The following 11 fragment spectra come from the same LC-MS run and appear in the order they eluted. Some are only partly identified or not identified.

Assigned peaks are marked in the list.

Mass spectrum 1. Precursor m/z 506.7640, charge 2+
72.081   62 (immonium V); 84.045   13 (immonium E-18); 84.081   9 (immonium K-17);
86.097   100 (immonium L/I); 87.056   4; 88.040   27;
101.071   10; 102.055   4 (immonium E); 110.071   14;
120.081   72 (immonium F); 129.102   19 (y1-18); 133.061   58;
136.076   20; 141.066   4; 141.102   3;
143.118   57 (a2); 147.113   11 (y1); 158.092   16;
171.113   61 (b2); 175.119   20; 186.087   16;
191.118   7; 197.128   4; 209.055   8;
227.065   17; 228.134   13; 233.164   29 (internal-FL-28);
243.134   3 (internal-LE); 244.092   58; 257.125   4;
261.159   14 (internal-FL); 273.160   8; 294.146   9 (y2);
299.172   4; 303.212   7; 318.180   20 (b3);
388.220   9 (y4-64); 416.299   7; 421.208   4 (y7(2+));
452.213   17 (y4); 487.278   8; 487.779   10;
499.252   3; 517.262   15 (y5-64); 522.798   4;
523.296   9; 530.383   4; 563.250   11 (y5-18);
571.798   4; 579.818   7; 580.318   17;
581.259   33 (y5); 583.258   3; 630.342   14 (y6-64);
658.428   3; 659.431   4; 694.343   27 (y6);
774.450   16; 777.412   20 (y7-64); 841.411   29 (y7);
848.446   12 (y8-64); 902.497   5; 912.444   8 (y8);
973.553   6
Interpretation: VAFLEGTM(+15.99)K selected as M+1 (very high, 99%)
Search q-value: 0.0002 | Measured neutral mass: 1011.513 Da (M+1 peak) | Residues whose order the peaks leave open: G6-T7

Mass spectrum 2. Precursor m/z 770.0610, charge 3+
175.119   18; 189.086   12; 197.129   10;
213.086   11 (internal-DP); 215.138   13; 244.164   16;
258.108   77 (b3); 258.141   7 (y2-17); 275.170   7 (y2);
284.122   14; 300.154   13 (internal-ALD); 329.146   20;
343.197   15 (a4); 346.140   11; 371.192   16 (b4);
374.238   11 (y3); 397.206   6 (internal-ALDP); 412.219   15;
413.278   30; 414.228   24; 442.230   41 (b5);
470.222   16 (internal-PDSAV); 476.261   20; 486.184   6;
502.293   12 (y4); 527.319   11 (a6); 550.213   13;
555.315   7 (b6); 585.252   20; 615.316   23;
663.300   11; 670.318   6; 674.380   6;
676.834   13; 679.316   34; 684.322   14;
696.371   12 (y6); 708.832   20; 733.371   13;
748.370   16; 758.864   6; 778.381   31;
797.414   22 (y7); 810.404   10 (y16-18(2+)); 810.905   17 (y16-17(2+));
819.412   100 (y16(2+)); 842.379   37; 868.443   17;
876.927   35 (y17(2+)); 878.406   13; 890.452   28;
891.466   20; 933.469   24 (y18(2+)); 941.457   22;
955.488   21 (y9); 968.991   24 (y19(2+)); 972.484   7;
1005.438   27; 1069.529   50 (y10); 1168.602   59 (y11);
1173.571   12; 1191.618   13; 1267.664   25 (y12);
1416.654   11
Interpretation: GAEIALDPDSAVVNSATGHQVQK selected as M+1 (very high, 99%)
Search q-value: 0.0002 | Measured neutral mass: 2307.161 Da (M+1 peak) | Residues whose order the peaks leave open: G1-E3, P8-A11, S15-A16, G18-H19, Q22-K23

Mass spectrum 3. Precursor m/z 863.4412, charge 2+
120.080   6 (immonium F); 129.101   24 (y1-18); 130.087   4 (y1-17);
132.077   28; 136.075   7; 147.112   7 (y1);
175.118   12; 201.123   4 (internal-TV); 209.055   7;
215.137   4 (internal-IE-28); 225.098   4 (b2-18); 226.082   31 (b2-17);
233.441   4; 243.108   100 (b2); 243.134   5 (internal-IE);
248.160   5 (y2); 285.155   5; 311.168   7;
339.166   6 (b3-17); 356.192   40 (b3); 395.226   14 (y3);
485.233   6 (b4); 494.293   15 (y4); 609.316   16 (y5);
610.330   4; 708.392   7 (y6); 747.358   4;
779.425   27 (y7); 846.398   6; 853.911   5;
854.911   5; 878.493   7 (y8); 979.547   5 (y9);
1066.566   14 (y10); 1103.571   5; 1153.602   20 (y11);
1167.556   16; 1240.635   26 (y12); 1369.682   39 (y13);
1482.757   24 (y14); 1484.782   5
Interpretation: NQIESSSTVAVDVFTK selected as M+1 (very high, 99%)
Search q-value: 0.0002 | Measured neutral mass: 1724.868 Da (M+1 peak) | Residues whose order the peaks leave open: N1-Q2

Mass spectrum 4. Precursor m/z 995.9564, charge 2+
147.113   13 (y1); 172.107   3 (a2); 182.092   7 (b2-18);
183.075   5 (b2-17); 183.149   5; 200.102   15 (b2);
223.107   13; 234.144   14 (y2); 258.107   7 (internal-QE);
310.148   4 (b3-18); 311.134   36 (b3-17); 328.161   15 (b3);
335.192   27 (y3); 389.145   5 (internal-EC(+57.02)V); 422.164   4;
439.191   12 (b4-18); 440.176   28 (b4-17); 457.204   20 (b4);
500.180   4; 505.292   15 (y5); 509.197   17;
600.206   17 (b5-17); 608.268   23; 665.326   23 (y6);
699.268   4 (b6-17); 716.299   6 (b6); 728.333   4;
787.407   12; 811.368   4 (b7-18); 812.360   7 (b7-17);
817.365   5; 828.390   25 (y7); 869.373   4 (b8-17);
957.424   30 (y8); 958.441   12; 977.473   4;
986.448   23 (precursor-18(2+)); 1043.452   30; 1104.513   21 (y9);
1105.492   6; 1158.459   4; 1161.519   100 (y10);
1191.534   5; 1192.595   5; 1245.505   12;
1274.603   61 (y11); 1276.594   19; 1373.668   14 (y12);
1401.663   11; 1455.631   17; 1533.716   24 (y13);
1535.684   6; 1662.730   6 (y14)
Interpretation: QAQEC(+57.02)VLGFEYC(+57.02)GITSK selected as M+1 (very high, 99%)
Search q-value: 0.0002 | Measured neutral mass: 1989.898 Da (M+1 peak) | Residues whose order the peaks leave open: Q1-A2, G13-I14

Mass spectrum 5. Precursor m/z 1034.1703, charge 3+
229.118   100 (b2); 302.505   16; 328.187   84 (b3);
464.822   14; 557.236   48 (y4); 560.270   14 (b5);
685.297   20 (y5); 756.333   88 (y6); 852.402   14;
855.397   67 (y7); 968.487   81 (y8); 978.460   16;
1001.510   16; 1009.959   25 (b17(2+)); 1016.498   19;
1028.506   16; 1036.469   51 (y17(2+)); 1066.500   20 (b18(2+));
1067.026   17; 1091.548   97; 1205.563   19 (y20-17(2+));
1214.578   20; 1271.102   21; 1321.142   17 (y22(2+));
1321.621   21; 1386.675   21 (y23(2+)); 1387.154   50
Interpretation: DIVMTLQNIHNEHTEENIIVAQYC(+57.02)SK selected as M+1 (high, 85%) / anything else (very low, 15%)
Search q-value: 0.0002 | Measured neutral mass: 3099.489 Da (M+1 peak) | Residues whose order the peaks leave open: D1-I2, L6-I9, H10-N17, Y23-K26

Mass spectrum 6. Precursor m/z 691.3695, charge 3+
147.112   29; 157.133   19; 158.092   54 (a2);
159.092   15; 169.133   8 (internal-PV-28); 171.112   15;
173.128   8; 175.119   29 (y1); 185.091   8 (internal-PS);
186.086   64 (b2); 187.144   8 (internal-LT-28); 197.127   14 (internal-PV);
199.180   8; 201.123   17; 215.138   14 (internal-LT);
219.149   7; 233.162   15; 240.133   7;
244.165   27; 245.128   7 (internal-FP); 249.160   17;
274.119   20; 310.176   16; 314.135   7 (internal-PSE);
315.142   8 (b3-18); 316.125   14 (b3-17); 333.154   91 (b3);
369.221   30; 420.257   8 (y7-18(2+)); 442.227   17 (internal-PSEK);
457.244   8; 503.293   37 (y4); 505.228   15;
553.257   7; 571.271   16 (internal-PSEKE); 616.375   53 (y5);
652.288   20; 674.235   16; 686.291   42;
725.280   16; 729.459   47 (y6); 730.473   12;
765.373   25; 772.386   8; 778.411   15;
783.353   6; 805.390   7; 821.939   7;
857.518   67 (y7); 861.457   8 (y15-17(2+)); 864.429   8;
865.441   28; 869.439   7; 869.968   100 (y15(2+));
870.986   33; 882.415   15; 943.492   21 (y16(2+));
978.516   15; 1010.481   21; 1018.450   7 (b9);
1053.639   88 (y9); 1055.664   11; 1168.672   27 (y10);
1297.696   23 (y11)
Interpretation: NAFPSEKEDPVQLLNLTR selected as M+1 (very high, 99%)
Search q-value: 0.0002 | Measured neutral mass: 2071.087 Da (M+1 peak) | Residues whose order the peaks leave open: N1-A2, P4-K7, P10-V11, N15-T17

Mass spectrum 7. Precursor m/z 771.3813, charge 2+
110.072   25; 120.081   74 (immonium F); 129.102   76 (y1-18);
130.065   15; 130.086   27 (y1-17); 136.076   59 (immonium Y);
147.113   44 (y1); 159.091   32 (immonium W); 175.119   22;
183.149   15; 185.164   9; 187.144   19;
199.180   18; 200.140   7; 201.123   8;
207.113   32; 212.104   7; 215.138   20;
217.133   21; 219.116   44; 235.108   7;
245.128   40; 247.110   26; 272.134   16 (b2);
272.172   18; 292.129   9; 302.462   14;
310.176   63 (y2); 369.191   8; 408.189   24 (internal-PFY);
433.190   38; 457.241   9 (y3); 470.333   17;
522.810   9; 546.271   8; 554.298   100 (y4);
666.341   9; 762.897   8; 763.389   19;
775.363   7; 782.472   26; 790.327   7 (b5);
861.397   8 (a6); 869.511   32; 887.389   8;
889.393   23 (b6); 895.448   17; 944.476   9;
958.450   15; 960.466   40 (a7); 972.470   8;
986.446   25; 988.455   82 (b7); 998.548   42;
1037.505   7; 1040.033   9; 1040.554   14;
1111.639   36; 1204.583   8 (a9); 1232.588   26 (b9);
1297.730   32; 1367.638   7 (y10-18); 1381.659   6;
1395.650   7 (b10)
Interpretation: RDWW(+31.99)NVVPFYK (low, 45%) / RDW(+31.99)WNVVPFYK (low, 40%)
Measured neutral mass: 1540.748 Da

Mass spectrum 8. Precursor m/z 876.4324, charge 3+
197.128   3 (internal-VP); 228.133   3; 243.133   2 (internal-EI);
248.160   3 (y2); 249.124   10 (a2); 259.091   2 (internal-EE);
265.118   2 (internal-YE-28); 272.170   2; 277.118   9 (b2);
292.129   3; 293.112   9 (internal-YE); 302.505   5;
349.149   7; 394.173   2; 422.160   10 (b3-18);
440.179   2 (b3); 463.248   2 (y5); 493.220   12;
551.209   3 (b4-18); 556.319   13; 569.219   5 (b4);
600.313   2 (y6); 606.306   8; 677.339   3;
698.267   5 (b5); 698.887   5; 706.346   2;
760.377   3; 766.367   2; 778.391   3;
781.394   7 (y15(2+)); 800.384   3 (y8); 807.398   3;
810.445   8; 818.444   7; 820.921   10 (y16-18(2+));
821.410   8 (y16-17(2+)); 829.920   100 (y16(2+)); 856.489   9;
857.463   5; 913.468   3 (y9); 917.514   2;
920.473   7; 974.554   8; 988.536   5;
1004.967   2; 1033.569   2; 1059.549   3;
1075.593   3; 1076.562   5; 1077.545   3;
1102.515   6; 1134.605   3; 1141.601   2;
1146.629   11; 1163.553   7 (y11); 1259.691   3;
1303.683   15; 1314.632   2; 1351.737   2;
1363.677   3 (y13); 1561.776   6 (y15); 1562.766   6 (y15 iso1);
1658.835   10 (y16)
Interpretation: EFYEEIGVPPTSLSYIEAHGTGTK selected as M+2 (very high, 99%)
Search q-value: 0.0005 | Measured neutral mass: 2626.275 Da (M+2 peak) | Residues whose order the peaks leave open: E1-F2, I6-V8, P10-T11, S12-L13, S14-Y15, E17-A18, G20-G22, T23-K24

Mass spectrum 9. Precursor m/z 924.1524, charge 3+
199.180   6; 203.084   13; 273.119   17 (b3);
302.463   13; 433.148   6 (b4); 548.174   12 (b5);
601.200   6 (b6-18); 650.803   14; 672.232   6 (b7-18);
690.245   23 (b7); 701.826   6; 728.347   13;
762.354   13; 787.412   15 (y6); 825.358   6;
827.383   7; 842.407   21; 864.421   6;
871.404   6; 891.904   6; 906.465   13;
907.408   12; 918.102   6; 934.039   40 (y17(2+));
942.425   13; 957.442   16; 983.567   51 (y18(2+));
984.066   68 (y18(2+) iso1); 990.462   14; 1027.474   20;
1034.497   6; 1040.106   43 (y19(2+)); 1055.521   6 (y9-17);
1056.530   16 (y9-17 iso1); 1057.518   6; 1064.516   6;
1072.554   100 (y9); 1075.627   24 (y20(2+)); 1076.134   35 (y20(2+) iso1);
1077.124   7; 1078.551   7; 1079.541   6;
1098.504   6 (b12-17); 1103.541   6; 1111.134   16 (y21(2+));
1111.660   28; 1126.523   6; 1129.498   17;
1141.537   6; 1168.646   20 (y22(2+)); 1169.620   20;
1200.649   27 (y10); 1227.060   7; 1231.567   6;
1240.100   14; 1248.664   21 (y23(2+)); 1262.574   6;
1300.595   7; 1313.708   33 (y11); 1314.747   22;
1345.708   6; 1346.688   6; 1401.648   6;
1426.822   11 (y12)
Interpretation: SGQC(+57.02)DAAIVGGVNLLLKPTSSLQFHR selected as M+2 (high, 90%)
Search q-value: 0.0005 | Measured neutral mass: 2769.435 Da (M+2 peak) | Residues whose order the peaks leave open: S1-Q3, G10-L14, P18-S20, S21-R26

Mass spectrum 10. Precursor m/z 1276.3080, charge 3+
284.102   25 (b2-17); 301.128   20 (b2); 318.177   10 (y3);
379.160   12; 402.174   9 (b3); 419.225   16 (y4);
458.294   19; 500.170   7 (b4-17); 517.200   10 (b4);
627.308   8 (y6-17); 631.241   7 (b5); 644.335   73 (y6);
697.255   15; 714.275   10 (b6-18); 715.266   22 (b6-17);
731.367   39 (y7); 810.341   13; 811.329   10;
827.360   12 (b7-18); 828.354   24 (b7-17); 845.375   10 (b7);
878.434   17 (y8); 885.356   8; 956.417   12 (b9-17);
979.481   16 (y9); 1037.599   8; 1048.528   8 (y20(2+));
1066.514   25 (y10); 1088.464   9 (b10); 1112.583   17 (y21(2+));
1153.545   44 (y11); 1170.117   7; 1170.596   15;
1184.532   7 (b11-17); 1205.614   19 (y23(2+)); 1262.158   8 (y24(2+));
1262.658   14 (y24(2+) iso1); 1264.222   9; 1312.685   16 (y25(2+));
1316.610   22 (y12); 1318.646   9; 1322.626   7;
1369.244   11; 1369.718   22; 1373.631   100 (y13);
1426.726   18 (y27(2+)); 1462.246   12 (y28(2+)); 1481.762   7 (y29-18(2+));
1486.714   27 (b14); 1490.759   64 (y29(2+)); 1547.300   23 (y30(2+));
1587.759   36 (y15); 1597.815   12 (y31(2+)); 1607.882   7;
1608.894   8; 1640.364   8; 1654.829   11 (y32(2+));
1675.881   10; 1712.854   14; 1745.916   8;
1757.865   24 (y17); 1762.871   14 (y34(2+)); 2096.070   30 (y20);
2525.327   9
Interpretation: WNTDNTLGADITLADKPLQGLTIGYSSTFSPQTGNK selected as M+2 (very high, 99%)
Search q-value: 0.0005 | Measured neutral mass: 3825.902 Da (M+2 peak) | Residues whose order the peaks leave open: W1-N2, P17-Q19, G20-L21, T22-I23, P31-Q32, G34-K36

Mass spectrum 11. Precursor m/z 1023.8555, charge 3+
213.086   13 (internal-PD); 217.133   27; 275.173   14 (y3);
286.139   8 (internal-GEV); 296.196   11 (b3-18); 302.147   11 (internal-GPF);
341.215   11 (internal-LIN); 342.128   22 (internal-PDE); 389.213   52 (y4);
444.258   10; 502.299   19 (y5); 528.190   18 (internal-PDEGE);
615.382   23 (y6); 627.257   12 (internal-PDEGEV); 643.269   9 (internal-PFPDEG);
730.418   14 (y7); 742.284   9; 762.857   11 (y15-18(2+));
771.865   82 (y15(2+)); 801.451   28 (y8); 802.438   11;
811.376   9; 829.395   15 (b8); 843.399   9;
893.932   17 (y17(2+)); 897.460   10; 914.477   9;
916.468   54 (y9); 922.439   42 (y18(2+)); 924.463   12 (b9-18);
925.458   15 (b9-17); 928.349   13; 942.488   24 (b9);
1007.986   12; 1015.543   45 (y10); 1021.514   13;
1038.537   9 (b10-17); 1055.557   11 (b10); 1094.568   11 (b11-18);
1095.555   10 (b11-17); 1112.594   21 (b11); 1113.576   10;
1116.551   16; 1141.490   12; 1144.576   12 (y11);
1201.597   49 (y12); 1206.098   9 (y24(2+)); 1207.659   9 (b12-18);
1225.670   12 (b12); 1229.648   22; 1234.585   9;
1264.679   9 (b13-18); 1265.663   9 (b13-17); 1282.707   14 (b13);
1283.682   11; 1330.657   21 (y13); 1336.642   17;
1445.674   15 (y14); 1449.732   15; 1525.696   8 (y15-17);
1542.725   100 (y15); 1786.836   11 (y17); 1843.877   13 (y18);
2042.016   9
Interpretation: VTLQSENGILGLGPFPDEGEVDADLINAGK selected as M+1 (very high, 99%)
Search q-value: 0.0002 | Measured neutral mass: 3068.545 Da (M+1 peak) | Residues whose order the peaks leave open: V1-E6, N7-G8, P14-F15, A28-K30

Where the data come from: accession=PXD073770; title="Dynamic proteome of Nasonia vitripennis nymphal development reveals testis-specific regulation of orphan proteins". The sample material stems from Nasonia vitripennis. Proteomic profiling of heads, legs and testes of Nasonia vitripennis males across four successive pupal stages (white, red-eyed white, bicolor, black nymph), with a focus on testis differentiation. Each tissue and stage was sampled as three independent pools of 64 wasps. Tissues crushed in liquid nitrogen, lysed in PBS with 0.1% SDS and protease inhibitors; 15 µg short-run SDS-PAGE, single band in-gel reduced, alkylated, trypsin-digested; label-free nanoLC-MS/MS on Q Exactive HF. Protease used: trypsin. Spectra were acquired on Q Exactive HF.